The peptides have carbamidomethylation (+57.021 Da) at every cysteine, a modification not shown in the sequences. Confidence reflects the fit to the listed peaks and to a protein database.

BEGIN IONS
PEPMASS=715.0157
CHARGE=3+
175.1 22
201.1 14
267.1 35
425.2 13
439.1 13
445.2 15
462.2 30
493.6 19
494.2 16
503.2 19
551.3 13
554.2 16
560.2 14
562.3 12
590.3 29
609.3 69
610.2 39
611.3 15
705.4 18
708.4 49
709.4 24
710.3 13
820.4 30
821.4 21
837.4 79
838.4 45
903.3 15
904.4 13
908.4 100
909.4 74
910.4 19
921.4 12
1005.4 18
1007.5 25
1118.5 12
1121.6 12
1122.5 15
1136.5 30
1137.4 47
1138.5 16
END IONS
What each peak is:
y1 +R	175.1
y4 +ASE	462.2
y5 +F	609.3
y6 +V	708.4
y7 +E	837.4
y8 +A	908.4
y9 +V	1007.5
y10 +N	1121.6
b2 +HE	267.1
b5 +PLL	590.3
b6 +D	705.4
b7 +D	820.4
b8 +T	921.4
b10 +TN	1136.5
y4-17	445.2
b8-18	903.3
b10-18	1118.5
a5	562.3
b10-17^2+ or b10-18^2+	560.2
y6 iso1	709.4
y7 iso1	838.4
y8 iso1	909.4
Leading candidate: HEPLLDDTTNVAEVFASER
Conf.: firm, 99%
PTMs: none; Cleavages seen: 13 of 18; Observed mass: 2142.025 Da; Residues whose order the peaks leave open: H1-E2, P3-L5, A16-E18

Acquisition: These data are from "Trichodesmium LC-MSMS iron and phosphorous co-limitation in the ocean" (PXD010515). Taxonomy: Trichodesmium erythraeum IMS101. Recorded for this sample: strain: IMS101. Enzyme: trypsin. Measured on Orbitrap Fusion. Fragment tolerance: 0.5 m/z.